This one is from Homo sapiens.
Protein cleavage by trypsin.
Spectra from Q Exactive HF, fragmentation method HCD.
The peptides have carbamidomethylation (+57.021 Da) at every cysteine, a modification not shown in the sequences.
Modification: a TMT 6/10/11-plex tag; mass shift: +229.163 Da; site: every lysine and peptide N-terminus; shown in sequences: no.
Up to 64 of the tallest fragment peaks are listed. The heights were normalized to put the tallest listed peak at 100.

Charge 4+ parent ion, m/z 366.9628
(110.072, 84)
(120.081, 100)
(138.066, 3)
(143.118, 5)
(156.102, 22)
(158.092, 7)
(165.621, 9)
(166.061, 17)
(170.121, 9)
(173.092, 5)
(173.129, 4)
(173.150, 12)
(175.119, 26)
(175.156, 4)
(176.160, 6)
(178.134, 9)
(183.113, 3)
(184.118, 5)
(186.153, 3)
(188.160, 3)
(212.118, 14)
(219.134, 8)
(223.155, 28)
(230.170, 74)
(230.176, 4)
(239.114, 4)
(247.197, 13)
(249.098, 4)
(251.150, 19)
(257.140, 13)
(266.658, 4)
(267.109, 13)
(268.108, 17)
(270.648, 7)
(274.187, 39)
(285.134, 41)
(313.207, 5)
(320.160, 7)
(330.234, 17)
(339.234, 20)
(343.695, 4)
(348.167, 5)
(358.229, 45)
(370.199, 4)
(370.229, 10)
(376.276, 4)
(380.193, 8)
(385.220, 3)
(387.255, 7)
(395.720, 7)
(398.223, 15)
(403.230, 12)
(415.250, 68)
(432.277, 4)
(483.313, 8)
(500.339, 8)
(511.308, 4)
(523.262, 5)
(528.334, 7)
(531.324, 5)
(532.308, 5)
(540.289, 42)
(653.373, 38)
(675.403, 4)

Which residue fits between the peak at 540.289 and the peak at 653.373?
The match is leucine or isoleucine (L/I): gap 113.084, residue mass 113.084.

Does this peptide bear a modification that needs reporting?
No.

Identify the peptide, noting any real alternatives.
QGIFHIHEVR (0.99)

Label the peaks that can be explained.
imm H (110.072) | imm F (120.081) | y1-NH3 (158.092) | y1 (175.119) | internal-HI-CO (223.155) | whole tag (230.170) | internal-HE-CO (239.114) | internal-HE-H2O (249.098) | internal-HI (251.150) | internal-FH-CO (257.140) | internal-HE (267.109) | y4²⁺ (270.648) | y2 (274.187) | internal-FH (285.134) | a1 (330.234) | b1 (358.229) | internal-IHE (380.193) | y3-H2O (385.220) | a2 (387.255) | y6²⁺ (395.720) | b2-NH3 (398.223) | y3 (403.230) | b2 (415.250) | a3 (500.339) | b3-NH3 (511.308) | y4-NH3 (523.262) | b3 (528.334) | y4 (540.289) | y5 (653.373) | b4 (675.403)

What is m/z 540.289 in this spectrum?
You are looking at y4 at m/z 540.289, which corresponds to the last 4 residues (HEVR), charge 1+.

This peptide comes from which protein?
Acyl-coenzyme A thioesterase 9, mitochondrial (ACOT9, Q9Y305), residues 32 to 41.